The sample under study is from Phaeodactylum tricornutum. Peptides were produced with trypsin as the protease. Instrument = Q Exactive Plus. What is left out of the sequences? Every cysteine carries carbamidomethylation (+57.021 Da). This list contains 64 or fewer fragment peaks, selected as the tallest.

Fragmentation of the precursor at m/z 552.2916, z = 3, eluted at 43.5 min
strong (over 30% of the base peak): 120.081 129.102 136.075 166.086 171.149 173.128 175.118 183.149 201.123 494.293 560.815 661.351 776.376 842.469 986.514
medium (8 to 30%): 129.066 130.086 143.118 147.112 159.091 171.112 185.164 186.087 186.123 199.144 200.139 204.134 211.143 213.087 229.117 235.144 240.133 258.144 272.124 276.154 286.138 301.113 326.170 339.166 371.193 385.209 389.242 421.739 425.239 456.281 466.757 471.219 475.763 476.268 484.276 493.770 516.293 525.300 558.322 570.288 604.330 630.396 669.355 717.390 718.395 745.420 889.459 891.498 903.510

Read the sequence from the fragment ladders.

The precursor sits at m/z 552.2916 with charge 3+, so the neutral mass is 1653.853 Da.

y series, C-terminal residue first, counted from water plus a proton (19.018):
y1 147.112: +128.094 = K
y2 276.154: +129.042 = E
y3 389.242: +113.088 = L/I
y4 476.268: +87.026 = S
y? 604.330: +128.062 = possibly Q, or A + G
y? 661.351: +57.021 = G
y? 776.376: +115.025 = D
y? 889.459: +113.083 = L/I
y? 986.514: +97.055 = P
How far from the last y ion to MH+? 668.35 = a gap, not read here

From a start of one proton (1.007), the b ions read from the N-terminal end:
b2 199.144: +198.137 = tentatively V + V
b4 371.193: +172.049 = possibly D + G
b5 484.276: +113.083 = L/I
b7 669.355: +185.079 = possibly A + N, or G + Q

Together the steps give (198.137 Da)(172.049 Da)L(185.079 Da)PLDG(128.062 Da)SLEK, with each open stretch written as its mass. Mass does not tell L from I, so L stands for either.

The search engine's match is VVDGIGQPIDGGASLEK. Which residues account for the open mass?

The gap of 198.137 is VV, calculated 198.137.
The gap of 172.049 is DG, calculated 172.048.
The gap of 185.079 is GQ, calculated 185.080.
The gap of 128.062 is GA, calculated 128.059.
Peptide mass: 1653.857 Da (calculated).

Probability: 99%
Fragment annotation: y1 (147.112) | y2 (276.154) | y3 (389.242) | y4 (476.268) | y6 (604.330) | y7 (661.351) | y8 (776.376) | y9 (889.459) | y10 (986.514) | b2 (199.144) | b4 (371.193) | b5 (484.276) | b7 (669.355) | y1-H2O (129.102) | y1-NH3 (130.086) | y2-H2O (258.144) | a2 (171.149) | a5 (456.281) | int(GGA) (186.087) | int(VDG) (272.124) | int(DGI) (286.138) | int(DGGA) (301.113) | int(PID) (326.170) | int(VDGI) (385.209)